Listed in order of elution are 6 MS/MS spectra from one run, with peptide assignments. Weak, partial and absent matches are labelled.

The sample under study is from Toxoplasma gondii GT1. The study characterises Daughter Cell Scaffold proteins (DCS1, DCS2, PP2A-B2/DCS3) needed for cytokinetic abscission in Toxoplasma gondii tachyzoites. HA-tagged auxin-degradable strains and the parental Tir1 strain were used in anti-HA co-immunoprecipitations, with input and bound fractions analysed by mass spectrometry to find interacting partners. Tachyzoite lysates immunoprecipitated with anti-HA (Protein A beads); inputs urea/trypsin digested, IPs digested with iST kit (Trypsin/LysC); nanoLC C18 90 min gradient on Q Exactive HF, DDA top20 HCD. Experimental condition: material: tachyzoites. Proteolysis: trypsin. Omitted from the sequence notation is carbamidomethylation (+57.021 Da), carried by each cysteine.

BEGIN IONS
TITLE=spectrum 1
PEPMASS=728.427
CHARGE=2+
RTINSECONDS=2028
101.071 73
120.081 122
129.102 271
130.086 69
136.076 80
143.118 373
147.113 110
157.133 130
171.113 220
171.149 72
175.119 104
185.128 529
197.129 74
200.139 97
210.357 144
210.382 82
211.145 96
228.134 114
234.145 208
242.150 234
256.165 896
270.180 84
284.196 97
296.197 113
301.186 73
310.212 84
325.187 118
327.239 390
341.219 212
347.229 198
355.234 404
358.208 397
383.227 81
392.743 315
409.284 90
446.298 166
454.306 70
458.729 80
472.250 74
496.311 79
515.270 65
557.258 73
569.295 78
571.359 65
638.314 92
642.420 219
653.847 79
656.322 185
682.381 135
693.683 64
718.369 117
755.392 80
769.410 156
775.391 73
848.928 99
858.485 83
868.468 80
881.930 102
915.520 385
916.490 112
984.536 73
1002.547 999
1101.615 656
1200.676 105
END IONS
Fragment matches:
147.113: y1 +K
234.145: y2 +S
347.229: y3 +I
446.298: y4 +V
642.420: y6 +PV
915.520: y9 +GES
1002.547: y10 +S
1101.615: y11 +V
1200.676: y12 +V
185.128: b2 +IA
256.165: b3 +A
355.234: b4 +V
454.306: b5 +V
129.102: y1-H2O
130.086: y1-NH3
984.536: y10-H2O
157.133: a2
327.239: a4
143.118: int(AV-CO)
171.113: int(AV)
197.129: int(PV)
242.150: int(AAV)
270.180: int(AVV)
296.197: int(PVV)
341.219: int(AAVV)
383.227: int(SPVV)
409.284: int(PVVI)
496.311: int(PVVIS)
Ranking:
- IAAVVSGESPVVISK (prob. 99%)
Intensity explained: 65%; Species: Toxoplasma gondii; Neutral mass: 1454.839 Da

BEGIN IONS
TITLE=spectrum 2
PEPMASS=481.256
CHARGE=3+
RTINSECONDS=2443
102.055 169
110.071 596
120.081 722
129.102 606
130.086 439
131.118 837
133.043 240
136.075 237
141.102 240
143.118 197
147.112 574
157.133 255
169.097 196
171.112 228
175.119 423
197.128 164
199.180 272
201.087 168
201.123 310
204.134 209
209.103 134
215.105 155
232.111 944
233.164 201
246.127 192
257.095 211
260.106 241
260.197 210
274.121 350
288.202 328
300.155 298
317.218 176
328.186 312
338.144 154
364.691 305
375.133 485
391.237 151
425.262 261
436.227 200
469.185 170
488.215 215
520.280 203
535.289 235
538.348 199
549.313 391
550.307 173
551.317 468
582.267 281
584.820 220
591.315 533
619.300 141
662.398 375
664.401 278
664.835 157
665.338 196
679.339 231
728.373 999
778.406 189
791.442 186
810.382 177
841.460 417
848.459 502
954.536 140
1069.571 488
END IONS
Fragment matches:
147.112: y1 +K
260.197: y2 +L
391.237: y3 +M
520.280: y4 +E
591.315: y5 +A
728.373: y6 +H
364.691: y6²⁺
841.460: y7 +I
954.536: y8 +L
1069.571: y9 +D
535.289: y9²⁺
584.820: y10²⁺ +V
664.835: y11²⁺ +C
274.121: b2 +LC
488.215: b4 +VD
129.102: y1-H2O
130.086: y1-NH3
246.127: a2
328.186: int(VDL)
338.144: int(HAE)
375.133: int(CVD)
469.185: int(HAEM)
102.055: immonium E
110.071: immonium H
133.043: immonium C(cam)
665.338: y11²⁺ M+1
Ranking:
- LCVDLIHAEMLK (prob. 99%)
Intensity explained: 44%; Species: Toxoplasma gondii; Neutral mass: 1440.746 Da
Likely also present: LGELLNFR (2+), giving b2 171.112, y1 175.119, b3 300.155, y3 436.227, y4 549.313, y5 662.398, y6 791.442, y7 848.459

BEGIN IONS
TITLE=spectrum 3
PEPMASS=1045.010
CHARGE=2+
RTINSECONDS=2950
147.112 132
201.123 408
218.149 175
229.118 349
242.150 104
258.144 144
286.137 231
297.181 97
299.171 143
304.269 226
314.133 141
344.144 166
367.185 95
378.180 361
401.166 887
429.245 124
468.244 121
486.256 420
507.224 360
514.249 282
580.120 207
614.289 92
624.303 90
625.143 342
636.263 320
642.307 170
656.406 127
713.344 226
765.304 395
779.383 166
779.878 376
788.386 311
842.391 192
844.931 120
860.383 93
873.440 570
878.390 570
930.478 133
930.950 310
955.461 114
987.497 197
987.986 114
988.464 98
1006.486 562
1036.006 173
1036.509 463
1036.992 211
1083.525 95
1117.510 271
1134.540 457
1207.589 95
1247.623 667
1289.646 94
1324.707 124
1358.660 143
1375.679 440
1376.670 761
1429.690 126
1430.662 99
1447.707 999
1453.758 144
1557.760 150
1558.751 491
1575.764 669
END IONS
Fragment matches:
147.112: y1 +K
218.149: y2 +A
378.180: y3 +C
507.224: y4 +E
636.263: y5 +E
765.304: y6 +E
878.390: y7 +L
1006.486: y8 +K
1134.540: y9 +Q
1247.623: y10 +L
1376.670: y11 +E
1447.707: y12 +A
1575.764: y13 +Q
788.386: y13²⁺
844.931: y14²⁺ +I
873.440: y15²⁺ +G
930.950: y16²⁺ +D
987.497: y17²⁺ +L
229.118: b2 +DL
344.144: b3 +D
401.166: b4 +G
514.249: b5 +I
642.307: b6 +Q
713.344: b7 +A
842.391: b8 +E
955.461: b9 +L
1083.525: b10 +Q
1324.707: b12 +KL
1453.758: b13 +E
860.383: y7-H2O
988.464: y8-H2O
1117.510: y9-NH3
1358.660: y11-H2O
1429.690: y12-H2O
1557.760: y13-H2O
1558.751: y13-NH3
779.383: y13-H2O²⁺
779.878: y13-NH3²⁺
624.303: b6-H2O
201.123: a2
486.256: a5
1036.006: precursor-H2O²⁺
242.150: int(IQ)
286.137: int(LDG)
299.171: int(GIQ)
Ranking:
- DLDGIQAELQKLEEECAK (prob. 99%)
Intensity explained: 81%; Species: Toxoplasma gondii; Neutral mass: 2088.005 Da

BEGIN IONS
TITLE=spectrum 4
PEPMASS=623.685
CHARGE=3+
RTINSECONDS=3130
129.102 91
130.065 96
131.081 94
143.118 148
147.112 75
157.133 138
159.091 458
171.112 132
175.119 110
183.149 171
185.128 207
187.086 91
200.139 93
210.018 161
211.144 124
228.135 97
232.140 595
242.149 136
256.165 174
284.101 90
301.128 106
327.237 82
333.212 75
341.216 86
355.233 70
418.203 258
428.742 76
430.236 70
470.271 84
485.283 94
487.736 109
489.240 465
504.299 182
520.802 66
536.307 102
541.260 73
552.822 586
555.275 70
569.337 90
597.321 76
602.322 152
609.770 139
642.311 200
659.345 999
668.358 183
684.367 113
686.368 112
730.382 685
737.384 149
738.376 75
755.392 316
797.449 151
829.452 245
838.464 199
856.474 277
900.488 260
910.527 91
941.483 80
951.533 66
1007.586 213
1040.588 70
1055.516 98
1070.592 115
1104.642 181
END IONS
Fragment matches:
175.119: y1 +R
232.140: y2 +G
418.203: y4 +AD
489.240: y5 +A
602.322: y6 +L
659.345: y7 +G
730.382: y8 +A
829.452: y9 +V
900.488: y10 +A
1070.592: y12 +GI
185.128: b2 +IA
256.165: b3 +A
355.233: b4 +V
686.368: b7 +TET
856.474: b9 +IG
1040.588: b11 +IA
668.358: b7-H2O
838.464: b9-H2O
157.133: a2
327.237: a4
143.118: int(AV-CO)
171.112: int(AV)
228.135: int(VAG)
242.149: int(AAV)
341.216: int(GIAV)
Ranking:
- IAAVTETIGIAVAGLAADGR (prob. 99%)
Intensity explained: 53%; Species: Toxoplasma gondii; Neutral mass: 1868.033 Da

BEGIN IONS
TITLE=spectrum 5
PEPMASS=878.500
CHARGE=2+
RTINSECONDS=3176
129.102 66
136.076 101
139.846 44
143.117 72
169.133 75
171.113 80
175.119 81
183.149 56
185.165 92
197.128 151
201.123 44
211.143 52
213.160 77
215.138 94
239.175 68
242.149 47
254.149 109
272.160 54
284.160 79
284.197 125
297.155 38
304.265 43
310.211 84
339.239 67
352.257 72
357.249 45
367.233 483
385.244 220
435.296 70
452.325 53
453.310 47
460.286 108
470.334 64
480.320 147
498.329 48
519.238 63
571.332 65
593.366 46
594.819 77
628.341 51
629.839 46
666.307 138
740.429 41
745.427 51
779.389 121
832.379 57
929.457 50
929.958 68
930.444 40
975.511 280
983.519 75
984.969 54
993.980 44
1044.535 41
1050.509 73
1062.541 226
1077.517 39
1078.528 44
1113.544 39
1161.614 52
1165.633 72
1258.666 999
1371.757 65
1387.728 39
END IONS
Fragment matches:
519.238: y4
666.307: y5 +F
779.389: y6 +L
975.511: y8 +PV
1062.541: y9 +S
1161.614: y10 +V
1258.666: y11 +P
629.839: y11²⁺
1371.757: y12 +L
171.113: b2 +GL
284.197: b3 +L
385.244: b4 +T
498.329: b5 +L
129.102: y1-H2O
1044.535: y9-H2O
367.233: b4-H2O
480.320: b5-H2O
143.117: a2
357.249: a4
470.334: a5
169.133: int(PV-CO)
183.149: int(LP-CO)
185.165: int(VL-CO)
197.128: int(PV)
211.143: int(LP)
213.160: int(VL)
215.138: int(LT)
284.160: int(PVS)
310.211: int(LPV)
593.366: int(PVSPVL)
Ranking:
- GLLTLPVSPVLFQDEK (prob. 99%)
Intensity explained: 67%; Species: Toxoplasma gondii; Neutral mass: 1754.985 Da

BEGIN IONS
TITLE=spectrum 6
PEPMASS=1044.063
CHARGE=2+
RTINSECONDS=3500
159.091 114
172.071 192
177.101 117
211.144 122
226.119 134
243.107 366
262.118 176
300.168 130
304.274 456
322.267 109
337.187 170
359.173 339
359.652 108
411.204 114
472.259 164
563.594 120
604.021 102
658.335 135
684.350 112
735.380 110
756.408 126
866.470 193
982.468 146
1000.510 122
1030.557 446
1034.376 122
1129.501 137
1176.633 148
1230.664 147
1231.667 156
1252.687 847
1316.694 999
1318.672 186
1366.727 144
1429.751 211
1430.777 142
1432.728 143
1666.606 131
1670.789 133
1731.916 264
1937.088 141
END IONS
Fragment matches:
1316.694: y12
1429.751: y13 +L
359.173: b3 +VMQ
472.259: b4 +L
658.335: b5 +W
1252.687: y12-CH4SO
226.119: int(PAG)
159.091: immonium W
Ranking:
- VMQLWLPAGDTLLEM(ox)VVR (prob. 60%)
Neutral mass: 2086.111 Da